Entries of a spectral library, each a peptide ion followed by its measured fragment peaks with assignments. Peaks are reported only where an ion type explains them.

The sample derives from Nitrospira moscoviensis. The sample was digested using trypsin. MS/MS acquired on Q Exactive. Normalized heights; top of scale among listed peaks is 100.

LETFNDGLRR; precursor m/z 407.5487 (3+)
86.097=100 [imm L/I],
102.055=21 [imm E],
112.087=12 [imm R-NH3],
120.080=26 [imm F],
158.092=6 [y1-NH3],
175.118=35 [y1],
215.138=25 [a2],
243.133=7 [b2],
251.165=44 [y4^2+],
439.234=11 [y7^2+],
484.294=6 [y4-NH3],
489.756=28 [y8^2+],
501.324=5 [y4],
545.275=7 [y9-H2O^2+],
554.280=13 [y9^2+],
713.367=10 [y6-NH3]
Certainty: 0.99

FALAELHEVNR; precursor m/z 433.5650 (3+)
110.071=20 [imm H],
120.080=100 [imm F],
157.133=12 [int. AL-CO],
175.118=15 [y1],
185.127=12 [int. AL],
191.117=17 [a2],
219.111=7 [b2],
251.149=6 [int. LH],
314.170=4 [int. LAE],
327.668=18 [y5^2+],
384.209=7 [y6^2+],
388.229=4 [y3],
484.248=8 [y8^2+],
517.268=12 [y4],
654.324=14 [y5],
767.405=8 [y6],
896.441=6 [y7]
Certainty: 0.99

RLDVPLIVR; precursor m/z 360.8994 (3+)
86.096=74 [imm L/I],
175.118=79 [y1],
385.218=100 [b3],
387.268=50 [y3],
484.286=54 [b4],
500.352=41 [y4],
597.402=28 [y5]
Certainty: 0.99

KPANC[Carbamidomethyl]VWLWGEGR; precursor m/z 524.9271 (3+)
112.086=8 [imm R-NH3],
158.092=12 [y1-NH3],
159.091=100 [imm W],
175.118=27 [y1],
215.113=9 [y2-NH3],
232.139=37 [y2],
272.174=7 [int. WL-CO],
283.138=13 [int. PAN],
294.131=17 [y5-NH3^2+],
300.167=7 [int. WL],
361.182=8 [y3],
418.202=59 [y4],
443.171=8 [int. PANC[Carbamidomethyl]],
542.237=7 [int. PANC[Carbamidomethyl]V],
554.237=5 [b5-NH3],
571.262=13 [b5],
587.255=6 [y5-NH3],
604.280=74 [y5],
642.336=9 [a6],
670.331=26 [b6],
717.364=25 [y6],
856.406=14 [b7],
903.443=11 [y7]
Certainty: 0.99